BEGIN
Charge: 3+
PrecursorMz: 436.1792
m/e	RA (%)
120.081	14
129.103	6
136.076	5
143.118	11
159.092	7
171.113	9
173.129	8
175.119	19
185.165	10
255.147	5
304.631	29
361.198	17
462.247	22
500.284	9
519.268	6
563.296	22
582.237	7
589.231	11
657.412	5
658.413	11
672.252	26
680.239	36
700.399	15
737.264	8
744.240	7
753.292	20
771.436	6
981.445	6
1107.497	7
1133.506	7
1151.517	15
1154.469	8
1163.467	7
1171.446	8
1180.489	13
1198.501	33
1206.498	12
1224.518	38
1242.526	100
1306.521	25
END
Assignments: {"y1 +R": 175.119, "y2 +W": 361.198, "y3 +T": 462.247, "y4 +T": 563.296, "b6": 744.240, "b6-CH4SO": 680.239, "p": 1306.521, "immonium W": 159.092}
Peptide call: GC[+57.0215]LLM[+15.9949]DTTWR + a calcium ion in place of two protons (+37.947 Da) (site open)
Assignment confidence: 0.40
Precursor neutral mass: 1305.516 Da

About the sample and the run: Sample species: Sordaria macrospora. Conditions of this sample: material: mycelium; medium: Sordaria Westergaard's medium with 50 nM biotin and 40 mg/L arginine; time: 4 days growth; treatment: biotin boost 10 µM, 30 min; extract: biotin affinity purification (Strep-Tactin). The digesting enzyme was trypsin. Spectra from Q Exactive HF. Note that fragments of known charge are reported as if singly charged.